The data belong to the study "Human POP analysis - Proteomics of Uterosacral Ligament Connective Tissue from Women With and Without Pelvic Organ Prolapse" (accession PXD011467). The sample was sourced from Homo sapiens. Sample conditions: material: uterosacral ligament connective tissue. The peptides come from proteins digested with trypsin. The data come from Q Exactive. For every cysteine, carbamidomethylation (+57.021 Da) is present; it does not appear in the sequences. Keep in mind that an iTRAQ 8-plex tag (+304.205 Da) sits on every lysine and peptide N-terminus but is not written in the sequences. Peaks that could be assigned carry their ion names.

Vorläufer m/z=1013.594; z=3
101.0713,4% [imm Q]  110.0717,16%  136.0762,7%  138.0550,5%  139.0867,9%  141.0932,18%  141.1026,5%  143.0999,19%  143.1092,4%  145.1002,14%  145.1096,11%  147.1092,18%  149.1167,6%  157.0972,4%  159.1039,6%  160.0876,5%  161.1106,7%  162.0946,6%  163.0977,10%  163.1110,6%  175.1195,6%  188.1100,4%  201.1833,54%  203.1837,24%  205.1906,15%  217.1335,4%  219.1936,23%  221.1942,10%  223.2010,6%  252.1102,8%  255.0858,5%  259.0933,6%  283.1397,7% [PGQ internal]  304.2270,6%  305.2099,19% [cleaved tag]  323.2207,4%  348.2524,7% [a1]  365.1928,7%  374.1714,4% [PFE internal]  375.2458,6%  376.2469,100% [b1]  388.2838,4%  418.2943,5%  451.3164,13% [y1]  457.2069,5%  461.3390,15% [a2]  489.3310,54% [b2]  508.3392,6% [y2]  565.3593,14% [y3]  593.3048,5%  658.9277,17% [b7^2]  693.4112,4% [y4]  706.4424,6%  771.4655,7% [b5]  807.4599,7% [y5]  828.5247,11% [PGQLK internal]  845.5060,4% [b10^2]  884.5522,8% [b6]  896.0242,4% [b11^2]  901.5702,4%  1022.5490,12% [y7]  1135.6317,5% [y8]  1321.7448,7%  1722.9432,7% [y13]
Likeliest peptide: ALPGQLKPFETLLSQNQGGK
P(correct): 99%
Modified residues: only the fixed ones; Calculated monoisotopic mass: 3037.7692 Da; Intensity explained: 45%; Bonds covered: 14 of 19; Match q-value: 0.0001; Species: Homo sapiens; Observed mass: 3037.760 Da; Residues whose order the peaks leave open: P3-Q5, P8-E10, S14-Q15